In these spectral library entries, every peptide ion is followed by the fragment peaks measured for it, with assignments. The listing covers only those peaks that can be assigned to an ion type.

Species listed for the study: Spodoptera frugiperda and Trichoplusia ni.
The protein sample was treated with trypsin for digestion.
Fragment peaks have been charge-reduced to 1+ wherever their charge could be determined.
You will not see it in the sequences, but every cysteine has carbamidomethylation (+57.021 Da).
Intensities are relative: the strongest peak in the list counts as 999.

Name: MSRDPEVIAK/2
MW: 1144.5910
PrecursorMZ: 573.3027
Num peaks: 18
129.10 104 y1-H2O
130.09 67 y1-NH3
147.11 129 y1
200.14 42 y2-H2O
218.15 214 y2
331.24 65 y3
375.18 10 b3
430.30 28 y4
490.21 127 b4
656.40 80 y6
716.30 350 b6
787.37 121 a7
815.37 572 b7
900.46 191 a8
928.46 343 b8
971.50 91 a9
999.49 185 b9
1145.60 999 precursor
ID confidence: 99%

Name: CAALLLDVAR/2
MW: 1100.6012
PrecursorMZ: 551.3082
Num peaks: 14
133.04 60 a1
175.12 199 y1
204.08 568 a2
232.08 492 b2
303.11 717 b3
345.22 99 y3
388.20 43 a4
416.20 59 b4
460.25 58 y4
573.33 357 y5
686.42 754 y6
799.51 538 y7
870.55 999 y8
941.59 91 y9
ID confidence: 99%

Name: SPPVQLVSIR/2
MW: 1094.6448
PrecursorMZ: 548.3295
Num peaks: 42
112.09 16 immonium R-NH3
157.10 724 a2
158.09 20 y1-NH3
167.08 17 b2-H2O
169.13 138 int(PV-CO)
173.13 26 int(SI-CO)
175.12 211 y1
183.11 35 int(SI-H2O)
185.09 238 b2
185.16 61 int(LV-CO)
195.11 20 int(PP)
197.13 74 int(PV)
200.14 91 int(VQ-CO)
201.12 52 int(SI)
213.16 27 int(LV)
228.13 33 int(VQ)
242.15 21 int(QL)
264.13 43 b3-H2O
271.17 21 y2-NH3
282.14 79 b3
288.20 18 y2
294.18 18 int(PPV)
325.19 96 int(PVQ)
341.22 23 int(VQL)
353.22 14 a4
357.22 19 y3-H2O
358.21 17 y3-NH3
375.24 49 y3
381.22 20 b4
422.24 17 int(PPVQ)
438.27 59 int(PVQL)
474.30 74 y4
492.24 13 b5-NH3
537.34 24 int(PVQLV)
587.39 123 y5
604.35 14 b6-H2O
697.44 25 y6-H2O
698.42 33 y6-NH3
715.45 257 y6
814.51 151 y7
911.57 999 y8
1008.62 236 y9
ID confidence: 99%